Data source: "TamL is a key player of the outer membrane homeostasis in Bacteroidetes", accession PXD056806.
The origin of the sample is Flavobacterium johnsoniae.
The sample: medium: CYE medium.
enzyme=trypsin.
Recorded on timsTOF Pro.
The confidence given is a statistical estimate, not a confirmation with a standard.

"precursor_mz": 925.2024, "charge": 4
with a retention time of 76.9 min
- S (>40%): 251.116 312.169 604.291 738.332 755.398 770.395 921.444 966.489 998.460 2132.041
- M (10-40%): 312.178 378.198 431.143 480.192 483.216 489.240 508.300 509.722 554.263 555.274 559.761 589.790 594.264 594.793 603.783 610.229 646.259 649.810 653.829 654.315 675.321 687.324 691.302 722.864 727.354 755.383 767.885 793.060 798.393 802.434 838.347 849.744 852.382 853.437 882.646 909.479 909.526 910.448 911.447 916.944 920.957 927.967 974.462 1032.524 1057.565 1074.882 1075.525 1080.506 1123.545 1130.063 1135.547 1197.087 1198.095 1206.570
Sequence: FMAEMKPNSVAVFNSNDIYPISADSTLPFAQHR
Chance of being right: 90%
Next best: none
Mods: none; Theoretical neutral mass: 3696.7705 Da; Share of listed intensity explained: 32%; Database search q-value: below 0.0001; From protein: Xaa-Pro aminopeptidase (SAMN05444388_109128, A0A1M5S5B0); Location: 18-50
Marked peaks: 312.178 y2; 378.198 y6²⁺; 509.722 b9-H2O²⁺; 559.761 b10-NH3²⁺; 603.783 b11²⁺; 610.229 b5; 738.332 b6; 755.398 y6; 770.395 y14²⁺; 798.393 y21³⁺; 920.957 prec-NH3⁴⁺; 998.460 b18²⁺; 1123.545 y20²⁺; 1135.547 b10; 1197.087 y21²⁺; 1206.570 b11; 2132.041 y19